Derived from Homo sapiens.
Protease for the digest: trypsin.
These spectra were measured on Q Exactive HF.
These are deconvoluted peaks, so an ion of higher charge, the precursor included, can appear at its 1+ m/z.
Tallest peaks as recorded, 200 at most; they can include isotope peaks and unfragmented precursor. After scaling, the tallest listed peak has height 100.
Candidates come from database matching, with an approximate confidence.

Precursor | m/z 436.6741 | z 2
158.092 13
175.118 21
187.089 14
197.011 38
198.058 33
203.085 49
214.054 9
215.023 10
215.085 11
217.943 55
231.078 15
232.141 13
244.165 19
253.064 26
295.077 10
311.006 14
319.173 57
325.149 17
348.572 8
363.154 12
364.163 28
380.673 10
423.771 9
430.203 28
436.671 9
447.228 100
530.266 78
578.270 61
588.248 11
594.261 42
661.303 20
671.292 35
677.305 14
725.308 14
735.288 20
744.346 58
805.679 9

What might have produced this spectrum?
M(ox)M(ox)MQSGR (prob. 95%); or M(ox)MM(ox)QSGR (prob. 5%)

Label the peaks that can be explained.
158.092 [y1-NH3]; 175.118 [y1]; 231.078 [b2-CH4SO]; 232.141 [y2]; 295.077 [b2]; 319.173 [y3]; 363.154 [y6 2+]; 430.203 [y4-NH3]; 436.671 [precursor 2+]; 447.228 [y4]; 578.270 [y5]; 661.303 [y6-CH4SO]; 725.308 [y6]

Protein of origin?
ADP/ATP translocase 1 (SLC25A4, P12235), residues 238 to 244; the same sequence is also encoded elsewhere (other genes: 2).

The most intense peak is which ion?
Ion y4 is the peak at m/z 447.228: the last 4 residues (QSGR), charge 1+.